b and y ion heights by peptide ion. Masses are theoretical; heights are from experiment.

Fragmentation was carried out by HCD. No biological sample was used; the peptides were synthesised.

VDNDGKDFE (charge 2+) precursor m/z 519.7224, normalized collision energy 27
148.060:42% = y1
215.103:75% = b2
295.129:8% = y2
329.146:8% = b3
410.156:2% = y3
412.675:6% = y7++
444.173:10% = b4
446.196:1% = b8++
470.188:3% = y8++
538.251:6% = y4
595.272:43% = y5
629.289:5% = b6
710.299:33% = y6
744.316:12% = b7
824.342:100% = y7
891.384:14% = b8
939.369:95% = y8

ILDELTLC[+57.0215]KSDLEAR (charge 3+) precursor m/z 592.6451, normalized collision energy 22
227.175:15% = b2
246.156:2% = y2
342.202:3% = b3
471.245:2% = b4
488.283:1% = y4
489.737:2% = y8++
546.279:2% = y9++
584.329:1% = b5
587.313:1% = b10++
596.803:9% = y10++
653.345:7% = y11++
690.342:2% = y6
717.867:8% = y12++
775.380:100% = y13++
831.922:27% = y14++

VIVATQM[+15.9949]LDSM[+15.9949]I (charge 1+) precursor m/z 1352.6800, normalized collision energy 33
213.160:100% = b2
279.137:25% = y2
312.228:81% = b3
366.169:29% = y3
383.265:43% = b4
481.196:11% = y4
484.313:23% = b5
612.372:28% = b6
759.407:42% = b7

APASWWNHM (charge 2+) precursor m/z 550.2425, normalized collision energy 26
150.058:1% = y1
169.097:25% = b2
240.134:12% = b3
287.117:7% = y2
327.166:6% = b4
387.163:1% = y5++
401.160:6% = y3
475.717:7% = b8++
513.246:3% = b5
514.724:100% = y8++
587.240:16% = y4
773.319:16% = y5
813.368:3% = b7
860.351:30% = y6
931.388:37% = y7
1028.441:4% = y8

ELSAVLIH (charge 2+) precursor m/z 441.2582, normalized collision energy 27
156.077:100% = y1
241.160:5% = y4++
243.134:18% = b2
269.161:50% = y2
276.679:2% = y5++
320.195:11% = y6++
330.166:2% = b3
382.245:75% = y3
401.203:2% = b4
481.313:90% = y4
552.350:35% = y5
639.382:92% = y6
752.466:2% = y7

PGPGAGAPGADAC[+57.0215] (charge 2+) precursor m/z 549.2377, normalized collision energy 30
155.081:4% = b2
179.048:100% = y1
250.086:22% = y2
309.156:7% = b4
365.113:6% = y3
380.193:19% = b5
437.214:7% = b6
508.251:83% = b7
590.224:73% = y6
605.304:5% = b8
661.261:2% = y7
662.326:5% = b9
733.363:9% = b10
848.390:30% = b11
919.427:25% = b12

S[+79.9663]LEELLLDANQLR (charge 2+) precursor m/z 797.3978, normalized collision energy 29
175.119:8% = y1
281.090:9% = b2
288.203:8% = y2
410.132:17% = b3
416.262:4% = y3
528.314:1% = y9++
530.305:13% = y4
539.175:19% = b4
601.342:30% = y5
652.259:10% = b5
716.369:75% = y6
765.343:3% = b6
829.453:100% = y7
878.427:1% = b7
942.537:88% = y8
1055.621:38% = y9
1184.663:37% = y10
1313.706:6% = y11

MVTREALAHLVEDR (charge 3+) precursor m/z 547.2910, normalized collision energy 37
175.119:65% = y1
231.116:4% = b2
290.146:25% = y2
344.676:3% = b6++
384.704:22% = y6++
419.188:16% = y3
420.222:3% = y7++
488.265:4% = b4
505.266:22% = b9++
518.257:73% = y4
561.808:5% = b10++
611.342:2% = b11++
617.308:8% = b5
631.341:85% = y5
688.345:20% = b6
705.378:8% = y12++
733.377:2% = b13++
754.913:5% = y13++
768.400:17% = y6
801.429:30% = b7
839.437:8% = y7
872.466:100% = b8
1009.525:6% = b9
1023.558:2% = y9